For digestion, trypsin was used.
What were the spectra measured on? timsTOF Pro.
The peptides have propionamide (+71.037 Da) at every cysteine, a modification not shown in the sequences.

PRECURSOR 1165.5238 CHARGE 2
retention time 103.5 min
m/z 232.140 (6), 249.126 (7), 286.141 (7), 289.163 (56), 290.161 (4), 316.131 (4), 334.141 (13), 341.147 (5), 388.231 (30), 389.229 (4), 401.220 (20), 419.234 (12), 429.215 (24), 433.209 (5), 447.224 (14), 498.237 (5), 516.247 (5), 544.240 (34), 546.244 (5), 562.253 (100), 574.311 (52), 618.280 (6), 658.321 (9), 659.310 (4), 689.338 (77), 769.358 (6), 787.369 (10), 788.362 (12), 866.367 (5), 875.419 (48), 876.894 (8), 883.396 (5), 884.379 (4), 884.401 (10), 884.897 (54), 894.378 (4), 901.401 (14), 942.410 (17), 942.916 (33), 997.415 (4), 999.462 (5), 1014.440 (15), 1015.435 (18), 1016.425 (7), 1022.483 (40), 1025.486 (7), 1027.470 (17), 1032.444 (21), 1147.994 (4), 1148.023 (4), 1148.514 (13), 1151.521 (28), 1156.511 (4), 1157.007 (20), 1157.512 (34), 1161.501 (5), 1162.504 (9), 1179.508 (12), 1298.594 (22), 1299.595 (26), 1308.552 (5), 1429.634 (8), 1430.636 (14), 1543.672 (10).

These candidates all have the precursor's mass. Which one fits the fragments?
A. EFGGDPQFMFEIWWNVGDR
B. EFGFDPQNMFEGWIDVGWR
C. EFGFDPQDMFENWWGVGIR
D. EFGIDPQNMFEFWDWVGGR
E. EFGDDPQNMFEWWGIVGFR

EFGIDPQNMFEFWDWVGGR, choice D. Matching the b and y ions to the spectrum gives 2 for A, 2 for B, 2 for C, 23 for D and 2 for E.

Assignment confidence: very strong
Peak labels: 562.253: b(5) | 689.338: y(6) | 289.163: y(3) | 884.897: y(14)^2 | 574.311: y(5) | 875.419: y(7) | 1022.483: y(8) | 544.240: b(5)-H2O | 1157.512: parent-NH3^2 isotope | 942.916: y(15)^2 isotope | 388.231: y(4) | 1151.521: y(9) | 1299.595: y(10) isotope | 429.215: b(4)-H2O | 1298.594: y(10) | 1032.444: b(9) | 1157.007: parent-NH3^2 | 1015.435: b(9)-NH3 | 942.410: y(15)^2 | 1027.470: y(17)^2 | 1014.440: b(9)-H2O | 901.401: b(8) | 447.224: b(4) | 1430.636: y(11) isotope | 334.141: b(3) | 1179.508: b(10) | 1543.672: y(12) | 787.369: b(7) | 1162.504: b(10)-NH3 | 1429.634: y(11) | 249.126: a(2) | 286.141: internal GID | 769.358: b(7)-H2O | 232.140: y(2) | 433.209: internal FGID | 1161.501: b(10)-H2O | 883.396: b(8)-H2O | 1308.552: b(11) | 341.147: internal DPQ | 316.131: b(3)-H2O | 884.379: b(8)-NH3 | 659.310: b(6) | 1156.511: parent-H2O^2